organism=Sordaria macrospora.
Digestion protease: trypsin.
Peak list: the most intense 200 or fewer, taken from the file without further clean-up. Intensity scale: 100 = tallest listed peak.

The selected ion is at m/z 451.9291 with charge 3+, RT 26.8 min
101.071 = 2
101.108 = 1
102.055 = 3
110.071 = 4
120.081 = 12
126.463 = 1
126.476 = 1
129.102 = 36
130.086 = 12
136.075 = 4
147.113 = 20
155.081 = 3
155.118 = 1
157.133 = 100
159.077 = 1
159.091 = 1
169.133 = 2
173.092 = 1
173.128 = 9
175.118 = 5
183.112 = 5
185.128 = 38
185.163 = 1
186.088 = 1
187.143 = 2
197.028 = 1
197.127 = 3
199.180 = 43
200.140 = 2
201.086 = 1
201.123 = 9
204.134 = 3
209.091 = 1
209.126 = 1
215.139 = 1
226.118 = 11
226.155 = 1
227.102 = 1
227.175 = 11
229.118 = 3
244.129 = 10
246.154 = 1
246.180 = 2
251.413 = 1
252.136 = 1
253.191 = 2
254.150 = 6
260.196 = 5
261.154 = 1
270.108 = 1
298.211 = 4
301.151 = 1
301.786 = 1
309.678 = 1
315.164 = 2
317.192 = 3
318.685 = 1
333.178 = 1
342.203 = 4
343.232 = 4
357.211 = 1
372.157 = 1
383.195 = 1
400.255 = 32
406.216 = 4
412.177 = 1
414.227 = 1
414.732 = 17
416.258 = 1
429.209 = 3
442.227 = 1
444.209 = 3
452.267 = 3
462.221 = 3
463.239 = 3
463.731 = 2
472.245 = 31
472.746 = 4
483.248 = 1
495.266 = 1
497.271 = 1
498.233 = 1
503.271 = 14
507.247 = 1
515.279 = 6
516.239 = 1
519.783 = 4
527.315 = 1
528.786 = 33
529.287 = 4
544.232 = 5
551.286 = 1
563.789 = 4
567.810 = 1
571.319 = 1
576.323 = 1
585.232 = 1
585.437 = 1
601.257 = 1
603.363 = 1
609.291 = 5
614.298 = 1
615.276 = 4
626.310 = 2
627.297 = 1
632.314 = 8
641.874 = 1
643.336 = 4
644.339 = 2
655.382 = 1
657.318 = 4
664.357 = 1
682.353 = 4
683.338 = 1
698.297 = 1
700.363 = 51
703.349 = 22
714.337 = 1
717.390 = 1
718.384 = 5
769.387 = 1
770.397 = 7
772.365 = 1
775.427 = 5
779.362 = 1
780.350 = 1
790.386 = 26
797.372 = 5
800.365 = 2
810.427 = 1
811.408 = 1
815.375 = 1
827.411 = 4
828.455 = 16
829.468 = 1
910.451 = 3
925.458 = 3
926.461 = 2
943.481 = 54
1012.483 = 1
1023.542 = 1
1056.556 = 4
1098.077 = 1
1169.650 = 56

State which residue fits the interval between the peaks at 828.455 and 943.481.
The difference is 115.026, which corresponds to aspartate (D), residue mass 115.027.

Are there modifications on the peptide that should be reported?
Yes; deamidation on N9.

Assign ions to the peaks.
147.113 -> y1 +K | 246.180 -> y2 +V | 343.232 -> y3 +P | 400.255 -> y4 +G | 515.279 -> y5 +N(deam) | 643.336 -> y6 +Q | 700.363 -> y7 +G | 828.455 -> y8 +K | 414.732 -> y8^2 | 943.481 -> y9 +D | 472.245 -> y9^2 | 1056.556 -> y10 +I | 528.786 -> y10^2 | 1169.650 -> y11 +L | 641.874 -> y12^2 +L | 185.128 -> b2 +AL | 298.211 -> b3 +L | 129.102 -> y1-18 | 130.086 -> y1-17 | 626.310 -> y6-17 | 683.338 -> y7-17 | 406.216 -> y8-17^2 | 463.239 -> y9-18^2 | 463.731 -> y9-17^2 | 519.783 -> y10-18^2 | 576.323 -> y11-18^2 | 497.271 -> b10-18^2 | 157.133 -> a2 | 155.081 -> int(GP) | 169.133 -> int(PV-28) | 186.088 -> int(GQ) | 197.127 -> int(PV) | 199.180 -> int(LL-28) | 201.123 -> int(ID-28) | 227.175 -> int(LL) | 229.118 -> int(ID) | 244.129 -> int(DK) | 254.150 -> int(GPV) | 270.108 -> int(N(deam)GP) | 301.151 -> int(DKG) | 342.203 -> int(LID) | 357.211 -> int(IDK) | 429.209 -> int(DKGQ) | 101.071 -> imm Q | 101.108 -> imm K | 472.746 -> y9^2 isotope | 529.287 -> y10^2 isotope | 644.339 -> y6 isotope

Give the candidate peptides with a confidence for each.
- ALLIDKGQN(deam)GPVK (almost certain, 99%)